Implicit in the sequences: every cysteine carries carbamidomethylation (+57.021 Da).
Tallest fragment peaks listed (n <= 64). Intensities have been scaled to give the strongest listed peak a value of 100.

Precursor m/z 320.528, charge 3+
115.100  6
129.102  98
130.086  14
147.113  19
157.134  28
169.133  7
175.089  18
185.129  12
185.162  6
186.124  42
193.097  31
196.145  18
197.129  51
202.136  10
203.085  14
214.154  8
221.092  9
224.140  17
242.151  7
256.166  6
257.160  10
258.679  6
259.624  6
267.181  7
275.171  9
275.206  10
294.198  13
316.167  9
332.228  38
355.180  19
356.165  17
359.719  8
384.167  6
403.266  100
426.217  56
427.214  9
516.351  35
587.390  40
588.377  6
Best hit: QLMALAGKK [very strong, 99%]
Mods: none; Calculated mass: 958.5634 Da; Intensity explained: 79%; Bonds covered: 7 of 8; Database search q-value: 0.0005; Order not fixed by the main ion series: Q1-L2
Assigned peaks: 147.11 y1, 275.21 y2, 332.23 y3, 403.27 y4, 202.14 y4²⁺, 516.35 y5, 258.68 y5²⁺, 587.39 y6, 294.20 y6²⁺, 359.72 y7²⁺, 242.15 b2, 129.10 y1-H2O, 130.09 y1-NH3, 224.14 b2-H2O, 355.18 b3-H2O, 356.17 b3-NH3, 426.22 b4-H2O, 214.15 a2, 157.13 internal AL-CO, 175.09 internal MA-CO, 185.13 internal AL, 186.12 internal GK, 203.09 internal MA, 256.17 internal ALA, 257.16 internal AGK, 316.17 internal LMA

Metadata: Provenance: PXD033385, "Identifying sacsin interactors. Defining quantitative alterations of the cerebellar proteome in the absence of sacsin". The study covers Homo sapiens and Mus musculus. The sample: strain: C57BL/6; material: cerebellum; genotype: Sacs knockout; extract: whole tissue lysate (8 M urea); method: Orbitrap Exploris 480. Digestion of the proteins employed trypsin. Fragmentation by HCD.